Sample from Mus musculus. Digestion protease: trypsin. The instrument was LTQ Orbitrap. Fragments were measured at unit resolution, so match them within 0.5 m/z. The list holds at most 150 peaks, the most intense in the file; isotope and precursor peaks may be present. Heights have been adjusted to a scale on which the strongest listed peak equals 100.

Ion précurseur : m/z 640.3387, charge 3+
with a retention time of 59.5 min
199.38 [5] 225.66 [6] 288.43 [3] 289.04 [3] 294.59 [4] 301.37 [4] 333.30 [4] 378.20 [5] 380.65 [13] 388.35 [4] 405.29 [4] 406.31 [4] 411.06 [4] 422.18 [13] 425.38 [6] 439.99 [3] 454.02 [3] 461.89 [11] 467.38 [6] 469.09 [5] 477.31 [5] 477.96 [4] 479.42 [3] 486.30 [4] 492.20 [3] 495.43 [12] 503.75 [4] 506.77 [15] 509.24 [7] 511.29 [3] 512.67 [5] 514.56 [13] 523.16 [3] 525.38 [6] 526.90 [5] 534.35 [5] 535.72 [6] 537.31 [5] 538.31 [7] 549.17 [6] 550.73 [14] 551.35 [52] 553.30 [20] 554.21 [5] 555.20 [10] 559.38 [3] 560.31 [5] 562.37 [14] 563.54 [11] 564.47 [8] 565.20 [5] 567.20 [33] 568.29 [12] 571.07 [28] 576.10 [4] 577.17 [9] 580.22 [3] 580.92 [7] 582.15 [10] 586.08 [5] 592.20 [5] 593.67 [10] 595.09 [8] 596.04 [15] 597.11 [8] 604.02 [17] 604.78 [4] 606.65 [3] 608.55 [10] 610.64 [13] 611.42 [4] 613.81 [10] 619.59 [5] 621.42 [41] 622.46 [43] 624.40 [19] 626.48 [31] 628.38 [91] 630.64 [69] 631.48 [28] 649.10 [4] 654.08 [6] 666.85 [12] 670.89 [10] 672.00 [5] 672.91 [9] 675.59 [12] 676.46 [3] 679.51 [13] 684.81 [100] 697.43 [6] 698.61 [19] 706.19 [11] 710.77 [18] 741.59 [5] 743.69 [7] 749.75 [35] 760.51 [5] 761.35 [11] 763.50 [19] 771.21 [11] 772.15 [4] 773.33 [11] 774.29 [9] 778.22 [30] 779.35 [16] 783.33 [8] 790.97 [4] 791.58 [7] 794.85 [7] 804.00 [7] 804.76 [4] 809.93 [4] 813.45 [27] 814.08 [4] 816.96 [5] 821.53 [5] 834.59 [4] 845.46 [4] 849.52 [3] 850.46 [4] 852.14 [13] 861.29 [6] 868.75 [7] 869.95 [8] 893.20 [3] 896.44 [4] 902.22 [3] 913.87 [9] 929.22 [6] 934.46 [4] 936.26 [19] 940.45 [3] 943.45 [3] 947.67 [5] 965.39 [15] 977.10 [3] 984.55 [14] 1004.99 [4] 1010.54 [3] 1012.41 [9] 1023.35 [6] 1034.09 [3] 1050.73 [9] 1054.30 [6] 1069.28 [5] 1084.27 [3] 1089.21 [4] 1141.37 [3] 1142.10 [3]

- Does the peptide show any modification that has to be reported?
  Yes. Mods: carbamidomethylation on C3 and a heavy SILAC label on R16.

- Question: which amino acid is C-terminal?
  Arginine (R)

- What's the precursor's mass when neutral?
  1917.994 Da [(m/z − 1.00728) × 3].

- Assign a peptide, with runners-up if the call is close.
  ILC[Carbamidomethyl]HMQLSSAQVEQLR[Label:13C(6)]
ID confidence: 0.99

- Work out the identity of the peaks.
  y3 422.18
y4 551.35
b10²⁺ 571.07
b12²⁺ 684.81
y12²⁺ 698.61
b13²⁺ 749.75
y6 778.22
y6+i 779.35
b6 783.33
b14²⁺ 813.45
y8 936.26
y9 1023.35
b10 1141.37

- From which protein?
  Transmembrane 9 superfamily member 1 (Tm9sf1, Q9DBU0), residues 105 to 120.

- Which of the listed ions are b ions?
  b6, b10, b12, b13 and b14.